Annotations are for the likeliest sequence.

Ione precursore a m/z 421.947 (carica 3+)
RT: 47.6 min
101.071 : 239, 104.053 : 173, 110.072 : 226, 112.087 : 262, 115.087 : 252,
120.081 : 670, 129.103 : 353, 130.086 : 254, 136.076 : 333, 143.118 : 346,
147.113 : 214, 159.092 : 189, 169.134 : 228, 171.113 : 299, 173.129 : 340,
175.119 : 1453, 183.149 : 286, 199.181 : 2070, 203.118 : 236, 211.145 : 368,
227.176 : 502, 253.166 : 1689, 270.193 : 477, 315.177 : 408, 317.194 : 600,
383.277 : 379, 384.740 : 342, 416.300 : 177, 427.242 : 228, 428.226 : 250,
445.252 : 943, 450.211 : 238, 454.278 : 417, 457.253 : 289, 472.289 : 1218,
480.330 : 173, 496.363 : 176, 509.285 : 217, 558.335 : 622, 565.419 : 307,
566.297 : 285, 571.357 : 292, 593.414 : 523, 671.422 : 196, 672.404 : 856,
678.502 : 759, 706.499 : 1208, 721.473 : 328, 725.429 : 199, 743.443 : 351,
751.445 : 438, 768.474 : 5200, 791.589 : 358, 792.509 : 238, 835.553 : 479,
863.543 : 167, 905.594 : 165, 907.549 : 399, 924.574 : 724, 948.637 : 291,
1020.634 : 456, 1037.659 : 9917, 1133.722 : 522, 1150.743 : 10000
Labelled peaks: 101.071: imm(Q), 112.087: imm(R-NH3), 175.119: y1, 183.149: internal PL-CO, 199.181: a2, 211.145: internal PL, 227.176: b2, 270.193: internal LR, 317.194: y3, 383.277: internal LLR, 384.740: y7(2+), 427.242: y4-H2O, 428.226: y4-NH3, 445.252: y4, 454.278: y8-NH3(2+), 480.330: internal LLRP, 496.363: b4, 558.335: y5, 565.419: a5, 593.414: b5, 671.422: y6, 678.502: a6, 706.499: b6, 751.445: y7-NH3, 768.474: y7, 907.549: y8-NH3, 924.574: y8, 1020.634: y9-NH3, 1037.659: y9, 1133.722: y10-NH3, 1150.743: y10
ID: ILLRPLLQAAR (99%)
PTMs: none; Elemental formula: C58H106N18O13; Matched intensity: 77%; Bond coverage: 9 of 10; From protein: tRNA N6-adenosine threonylcarbamoyltransferase (tsaD, A0A0B7GW34); Location: 249-259

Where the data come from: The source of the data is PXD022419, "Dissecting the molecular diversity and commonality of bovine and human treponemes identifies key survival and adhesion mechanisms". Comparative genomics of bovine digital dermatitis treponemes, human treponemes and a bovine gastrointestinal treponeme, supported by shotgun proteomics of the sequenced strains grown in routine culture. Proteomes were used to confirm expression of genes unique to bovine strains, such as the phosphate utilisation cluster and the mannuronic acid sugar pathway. Sample details: organism: Treponema phagedenis; material: cell pellet. The proteins had been digested by trypsin. Run on Q Exactive.